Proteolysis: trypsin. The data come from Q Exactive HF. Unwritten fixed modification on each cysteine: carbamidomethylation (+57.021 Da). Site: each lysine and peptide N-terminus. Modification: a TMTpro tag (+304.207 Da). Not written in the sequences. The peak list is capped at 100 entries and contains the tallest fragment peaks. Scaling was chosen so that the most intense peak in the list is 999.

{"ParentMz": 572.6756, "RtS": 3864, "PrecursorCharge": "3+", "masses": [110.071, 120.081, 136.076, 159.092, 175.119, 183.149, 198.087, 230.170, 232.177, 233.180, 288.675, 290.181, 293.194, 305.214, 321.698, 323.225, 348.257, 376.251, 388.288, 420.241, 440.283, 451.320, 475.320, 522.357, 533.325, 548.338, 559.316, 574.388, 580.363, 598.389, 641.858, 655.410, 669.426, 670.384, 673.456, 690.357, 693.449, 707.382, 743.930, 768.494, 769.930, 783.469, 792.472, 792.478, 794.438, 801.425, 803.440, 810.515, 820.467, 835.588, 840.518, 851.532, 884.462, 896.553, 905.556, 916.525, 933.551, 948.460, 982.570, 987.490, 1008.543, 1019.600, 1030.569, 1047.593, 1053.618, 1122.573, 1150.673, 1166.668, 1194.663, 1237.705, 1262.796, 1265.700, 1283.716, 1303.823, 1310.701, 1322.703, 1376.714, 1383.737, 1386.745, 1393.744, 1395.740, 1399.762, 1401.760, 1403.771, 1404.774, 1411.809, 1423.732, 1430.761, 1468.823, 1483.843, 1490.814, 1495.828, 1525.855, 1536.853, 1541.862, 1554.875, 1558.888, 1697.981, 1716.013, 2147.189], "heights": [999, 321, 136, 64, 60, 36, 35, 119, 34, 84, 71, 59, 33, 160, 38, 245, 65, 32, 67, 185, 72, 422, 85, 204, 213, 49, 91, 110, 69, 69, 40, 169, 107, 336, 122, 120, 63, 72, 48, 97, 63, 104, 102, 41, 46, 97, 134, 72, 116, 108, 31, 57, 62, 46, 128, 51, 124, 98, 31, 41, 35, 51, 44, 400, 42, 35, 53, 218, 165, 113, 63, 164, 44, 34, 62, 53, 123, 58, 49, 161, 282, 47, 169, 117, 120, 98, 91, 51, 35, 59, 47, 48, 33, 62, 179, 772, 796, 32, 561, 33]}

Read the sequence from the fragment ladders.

Converting the precursor at m/z 572.6756 (3+) to neutral mass gives 1715.005 Da.

y series, read from the C-terminus, beginning at water plus a proton (19.018):
y1 451.320: +432.302 = K(+304.21)
y2 522.357: +71.037 = A
y3 669.426: +147.069 = F
y4 783.469: +114.043 = N
y5 896.553: +113.084 = L/I
Subtracting the last y ion from MH+: 819.46 = a gap, left open

Starting from a proton (1.007), the b series reads from the N-terminus:
b(n) 707.382: +706.375 = a gap, left open
b(n) 820.467: +113.085 = L/I
b(n) 933.551: +113.084 = L/I
b(n) 1047.593: +114.042 = N
b(n) 1194.663: +147.070 = F
b(n) 1265.700: +71.037 = A
How far from the last b ion to MH+ minus water? 432.30 = K(+304.21)

Together the steps give <706.375>LLNFAK, with each open stretch written as its mass. Mass does not tell L from I, so L stands for either.

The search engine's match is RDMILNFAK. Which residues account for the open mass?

(tmtpro)-RDM accounts for the 706.375 gap (calc. 706.376).
Total: 1715.005 Da calculated, 1715.005 Da from the precursor.

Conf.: 0.98
Identified fragments:
* 120.081 = F immonium
* 288.675 = b2²⁺
* 305.214 = cleaved tag
* 451.320 = y1
* 522.357 = y2
* 559.316 = b2-NH3
* 669.426 = y3
* 690.357 = b3-NH3
* 707.382 = b3
* 783.469 = y4
* 792.472 = a4
* 803.440 = b4-NH3
* 820.467 = b4
* 896.553 = y5
* 905.556 = a5
* 916.525 = b5-NH3
* 933.551 = b5
* 1019.600 = a6
* 1030.569 = b6-NH3
* 1047.593 = b6
* 1166.668 = a7
* 1194.663 = b7
* 1237.705 = a8
* 1265.700 = b8
* 1716.013 = precursor